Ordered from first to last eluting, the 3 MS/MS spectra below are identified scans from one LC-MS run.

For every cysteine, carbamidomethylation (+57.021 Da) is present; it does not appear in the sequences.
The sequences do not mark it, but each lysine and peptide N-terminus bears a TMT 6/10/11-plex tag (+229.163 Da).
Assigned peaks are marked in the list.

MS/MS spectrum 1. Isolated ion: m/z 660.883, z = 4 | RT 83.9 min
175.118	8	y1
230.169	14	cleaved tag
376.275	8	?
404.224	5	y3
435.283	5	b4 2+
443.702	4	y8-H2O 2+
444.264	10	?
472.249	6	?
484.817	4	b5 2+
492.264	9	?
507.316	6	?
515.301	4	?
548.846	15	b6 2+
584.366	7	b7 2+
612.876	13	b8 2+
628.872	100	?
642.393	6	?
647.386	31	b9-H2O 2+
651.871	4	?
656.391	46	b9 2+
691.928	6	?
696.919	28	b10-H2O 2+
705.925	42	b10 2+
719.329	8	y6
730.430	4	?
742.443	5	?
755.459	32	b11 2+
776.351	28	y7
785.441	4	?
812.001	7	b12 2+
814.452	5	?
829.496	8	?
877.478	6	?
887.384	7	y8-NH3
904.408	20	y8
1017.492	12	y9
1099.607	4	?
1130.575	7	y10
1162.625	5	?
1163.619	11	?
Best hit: KNPAVQAGSVVLLQGGEETQR isolated at M+1 (probable)
Modifications: only the fixed ones
Order not fixed by the main ion series: K1-A4, G16-E18, T19-Q20

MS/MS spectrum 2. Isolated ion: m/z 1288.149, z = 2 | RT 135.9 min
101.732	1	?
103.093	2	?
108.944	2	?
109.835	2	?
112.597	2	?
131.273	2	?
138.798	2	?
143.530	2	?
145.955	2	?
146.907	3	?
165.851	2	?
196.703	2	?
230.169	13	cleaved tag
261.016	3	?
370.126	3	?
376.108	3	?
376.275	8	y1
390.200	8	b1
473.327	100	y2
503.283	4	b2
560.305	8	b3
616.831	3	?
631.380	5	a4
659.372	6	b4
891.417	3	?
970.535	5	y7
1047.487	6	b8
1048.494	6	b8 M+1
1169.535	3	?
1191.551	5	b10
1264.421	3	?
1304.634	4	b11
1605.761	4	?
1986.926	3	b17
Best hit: CIGVGESDGSIWNPDGIDPK isolated at M+1 (secure)
Modifications: only the fixed ones
Order not fixed by the main ion series: G5-D8, G9-S10, W12-N13, P14-I17

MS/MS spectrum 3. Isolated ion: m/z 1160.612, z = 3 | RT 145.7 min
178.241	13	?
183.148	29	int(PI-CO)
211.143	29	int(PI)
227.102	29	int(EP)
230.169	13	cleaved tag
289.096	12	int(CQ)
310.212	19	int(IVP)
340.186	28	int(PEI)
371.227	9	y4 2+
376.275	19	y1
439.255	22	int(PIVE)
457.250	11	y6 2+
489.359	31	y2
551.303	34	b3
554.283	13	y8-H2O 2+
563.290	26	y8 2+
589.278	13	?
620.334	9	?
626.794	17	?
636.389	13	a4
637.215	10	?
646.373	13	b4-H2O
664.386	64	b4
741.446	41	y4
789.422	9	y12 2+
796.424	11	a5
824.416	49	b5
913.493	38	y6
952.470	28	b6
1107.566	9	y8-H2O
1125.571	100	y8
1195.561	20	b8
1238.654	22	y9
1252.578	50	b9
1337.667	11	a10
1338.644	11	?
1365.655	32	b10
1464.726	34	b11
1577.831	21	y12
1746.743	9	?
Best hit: YASICQQN(deam)GIVPIVEPEILPDGDHDLK (probable)
Modifications: deamidation on N8
Order not fixed by the main ion series: Y1-S3, Q7-N8, P12-E15, P16-I18, P20-D21, G22-D23, H24-D25

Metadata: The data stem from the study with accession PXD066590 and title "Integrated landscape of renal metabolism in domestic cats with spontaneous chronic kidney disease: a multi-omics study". Taxonomy: Felis catus. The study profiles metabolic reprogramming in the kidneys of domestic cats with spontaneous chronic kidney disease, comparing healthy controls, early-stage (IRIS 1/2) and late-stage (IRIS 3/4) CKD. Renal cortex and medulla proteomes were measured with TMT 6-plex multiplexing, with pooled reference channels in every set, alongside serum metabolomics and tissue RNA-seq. The sample: material: kidney cortex. Proteins were cut into peptides with trypsin. The spectra were recorded on Orbitrap Fusion Lumos.